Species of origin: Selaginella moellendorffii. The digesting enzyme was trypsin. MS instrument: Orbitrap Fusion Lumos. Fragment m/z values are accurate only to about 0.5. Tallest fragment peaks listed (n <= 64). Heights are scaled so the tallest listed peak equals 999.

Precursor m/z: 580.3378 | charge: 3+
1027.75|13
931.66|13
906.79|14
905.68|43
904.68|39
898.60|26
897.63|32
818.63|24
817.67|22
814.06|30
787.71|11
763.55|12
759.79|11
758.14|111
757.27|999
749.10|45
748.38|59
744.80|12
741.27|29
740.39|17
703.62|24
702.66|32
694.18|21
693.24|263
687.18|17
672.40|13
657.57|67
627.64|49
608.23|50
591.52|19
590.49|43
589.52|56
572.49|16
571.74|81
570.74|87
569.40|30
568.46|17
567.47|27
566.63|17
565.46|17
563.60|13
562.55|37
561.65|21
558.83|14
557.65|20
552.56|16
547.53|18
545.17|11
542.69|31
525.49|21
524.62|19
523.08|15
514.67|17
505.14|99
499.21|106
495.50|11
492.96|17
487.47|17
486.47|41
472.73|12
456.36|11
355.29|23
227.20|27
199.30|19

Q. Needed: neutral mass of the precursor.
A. 1737.992 Da, the result of (m/z minus 1.00728) times 3.

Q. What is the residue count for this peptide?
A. Peptide length = 16 residues.

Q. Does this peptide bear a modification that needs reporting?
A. Nope.

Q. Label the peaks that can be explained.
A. 486.47 y4; 657.57 y12^2+; 693.24 y13^2+ +A; 757.27 y14^2+ +Q; 505.14 y14^3+; 227.20 b2 +LI; 355.29 b3 +Q; 525.49 b5 +AV; 627.64 b12^2+; 499.21 y14-18^3+; 487.47 y4 M+1

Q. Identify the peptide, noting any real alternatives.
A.
1. LIQAVTEALAKDPEIK: very strong

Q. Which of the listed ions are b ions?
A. b2, b3, b5 and b12.

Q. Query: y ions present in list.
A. y4, y12, y13 and y14.

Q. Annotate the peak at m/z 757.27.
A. The ion at m/z 757.27 is y14^2+, corresponding to the last 14 residues (QAVTEALAKDPEIK), charge 2+.

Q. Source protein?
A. Glutamate decarboxylase (SELMODRAFT_444651, D8SBV2), residues 450 to 465.